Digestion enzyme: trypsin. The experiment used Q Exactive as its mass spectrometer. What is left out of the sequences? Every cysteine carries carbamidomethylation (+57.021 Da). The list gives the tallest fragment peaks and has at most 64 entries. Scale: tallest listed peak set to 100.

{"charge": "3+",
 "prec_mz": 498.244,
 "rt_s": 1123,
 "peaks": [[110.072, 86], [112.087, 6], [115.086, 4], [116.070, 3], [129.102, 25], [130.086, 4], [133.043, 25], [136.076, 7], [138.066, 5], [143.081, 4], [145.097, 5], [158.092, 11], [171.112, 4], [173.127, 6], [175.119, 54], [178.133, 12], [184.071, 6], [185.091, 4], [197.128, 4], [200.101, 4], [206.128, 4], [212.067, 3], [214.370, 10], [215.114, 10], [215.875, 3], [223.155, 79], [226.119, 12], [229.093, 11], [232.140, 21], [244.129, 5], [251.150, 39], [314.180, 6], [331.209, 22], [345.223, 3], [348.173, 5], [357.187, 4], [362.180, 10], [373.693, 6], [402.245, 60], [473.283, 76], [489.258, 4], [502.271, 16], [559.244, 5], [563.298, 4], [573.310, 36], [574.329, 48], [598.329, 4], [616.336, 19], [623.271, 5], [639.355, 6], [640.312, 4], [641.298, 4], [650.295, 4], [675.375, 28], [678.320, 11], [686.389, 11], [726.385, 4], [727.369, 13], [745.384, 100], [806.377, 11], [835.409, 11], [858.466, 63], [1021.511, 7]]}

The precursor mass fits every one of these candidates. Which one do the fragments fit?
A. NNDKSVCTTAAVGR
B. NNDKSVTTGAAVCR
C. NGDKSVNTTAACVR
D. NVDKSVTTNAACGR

NNDKSVCTTAAVGR, candidate A.

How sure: very high, 99%
Explained peaks: 175.119 -> y1 | 232.140 -> y2 | 331.209 -> y3 | 402.245 -> y4 | 473.283 -> y5 | 574.329 -> y6 | 675.375 -> y7 | 835.409 -> y8 | 1021.511 -> y10 | 229.093 -> b2 | 559.244 -> b5 | 158.092 -> y1-NH3 | 215.114 -> y2-NH3 | 314.180 -> y3-NH3 | 212.067 -> b2-NH3 | 640.312 -> b6-H2O | 226.119 -> int(TAA-H2O) | 244.129 -> int(TAA) | 112.087 -> imm(R-NH3) | 133.043 -> imm(C(cam))